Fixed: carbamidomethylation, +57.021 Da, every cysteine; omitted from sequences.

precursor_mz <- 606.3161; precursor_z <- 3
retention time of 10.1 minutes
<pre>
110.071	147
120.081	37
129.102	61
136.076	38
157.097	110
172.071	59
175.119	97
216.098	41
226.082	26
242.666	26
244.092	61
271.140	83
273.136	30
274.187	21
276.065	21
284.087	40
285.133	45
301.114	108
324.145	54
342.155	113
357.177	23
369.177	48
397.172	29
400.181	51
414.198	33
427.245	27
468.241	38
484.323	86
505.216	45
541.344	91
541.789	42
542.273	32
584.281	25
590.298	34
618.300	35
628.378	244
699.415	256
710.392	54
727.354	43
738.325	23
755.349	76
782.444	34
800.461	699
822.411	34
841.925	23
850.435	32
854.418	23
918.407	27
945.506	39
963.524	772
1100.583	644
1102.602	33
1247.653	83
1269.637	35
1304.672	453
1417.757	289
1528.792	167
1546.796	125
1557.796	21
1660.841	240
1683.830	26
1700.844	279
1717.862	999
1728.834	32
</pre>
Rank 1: VGNELGFHYTASGPLVR
Certainty: secure, 99%
Also possible: -
Modified residues: none
Elemental formula: C82H125N23O24
Theoretical neutral mass: 1815.9268 Da
Precursor error: -0.2 ppm
Explained intensity: 89%
Precursor neutral mass: 1815.926 Da
Residues whose order the peaks leave open: P14-L15
Peak assignments: 1717.86: y16+ | 963.52: y9+ | 800.46: y8+ | 1100.58: y10+ | 1304.67: y12+ | 1417.76: y13+ | 1700.84: y16-NH3+ | 699.42: y7+ | 628.38: y6+ | 1660.84: y15+ | 1528.79: y14-H2O+ | 110.07: imm(H) | 1546.80: y14+ | 342.16: int GFH | 157.10: b2+ | 301.11: int GNE | 175.12: y1+ | 541.34: y5+ | 484.32: y4+ | 271.14: b3+ | 1247.65: y11+ | 129.10: a2+ | 244.09: int NE | 172.07: int GN | 400.18: b4+ | 285.13: int FH | 505.22: int GFHY | 541.79: y10-H2O++ | 216.10: int ASG | 945.51: y9-H2O+ | 136.08: imm(Y) | 120.08: imm(F) | 782.44: y8-H2O+ | 822.41: y15-NH3++ | 414.20: int GNEL | 850.44: y16-H2O++ | 242.67: y4++ | 226.08: int NE-H2O | 357.18: int NEL | 854.42: b8+ | 274.19: y2+

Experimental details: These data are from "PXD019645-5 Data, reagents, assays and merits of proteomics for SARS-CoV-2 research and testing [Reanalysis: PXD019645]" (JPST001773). Peptides were generated by digestion with trypsin. Spectrometer: Orbitrap Fusion Lumos.